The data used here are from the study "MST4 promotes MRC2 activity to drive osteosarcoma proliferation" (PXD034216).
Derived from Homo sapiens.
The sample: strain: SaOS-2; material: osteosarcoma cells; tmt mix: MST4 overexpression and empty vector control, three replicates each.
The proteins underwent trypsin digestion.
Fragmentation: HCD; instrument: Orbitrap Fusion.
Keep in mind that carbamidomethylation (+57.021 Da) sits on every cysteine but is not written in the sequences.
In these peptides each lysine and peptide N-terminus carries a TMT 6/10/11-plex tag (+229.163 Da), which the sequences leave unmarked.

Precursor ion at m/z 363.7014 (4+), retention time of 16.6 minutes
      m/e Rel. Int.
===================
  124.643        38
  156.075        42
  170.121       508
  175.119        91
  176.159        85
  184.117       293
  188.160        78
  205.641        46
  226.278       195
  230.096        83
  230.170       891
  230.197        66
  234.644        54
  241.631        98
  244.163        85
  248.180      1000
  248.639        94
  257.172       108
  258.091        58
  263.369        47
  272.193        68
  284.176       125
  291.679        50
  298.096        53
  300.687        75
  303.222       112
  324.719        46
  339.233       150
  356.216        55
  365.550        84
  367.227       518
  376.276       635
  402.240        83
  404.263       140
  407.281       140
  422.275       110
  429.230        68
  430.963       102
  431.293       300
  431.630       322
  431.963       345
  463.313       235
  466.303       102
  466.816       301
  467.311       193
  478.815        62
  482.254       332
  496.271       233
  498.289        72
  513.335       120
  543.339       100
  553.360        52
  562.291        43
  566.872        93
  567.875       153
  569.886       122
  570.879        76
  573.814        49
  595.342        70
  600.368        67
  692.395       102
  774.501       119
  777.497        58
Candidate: HDIPCHSK - 99%
Molecular formula: C57[13C]8H104N16[15N]2O17S
Calculated mass: 1450.7757 Da
Precursor error: +0.6 ppm
Explained intensity: 35%
Cleavages seen: 7 of 7
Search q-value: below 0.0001
From protein: Transcription initiation factor TFIID subunit 2 (TAF2, Q6P1X5)
Location: 588-595
Species: Homo sapiens
Residues whose order the peaks leave open: none
Matched peaks:
184.117,b1^2
230.170,intact tag
241.631,b2^2
291.679,y3-H2O^2
300.687,y3^2
339.233,a1
367.227,b1
376.276,y1
429.230,y5^2
463.313,y2
482.254,b2
595.342,b3
600.368,y3
692.395,b4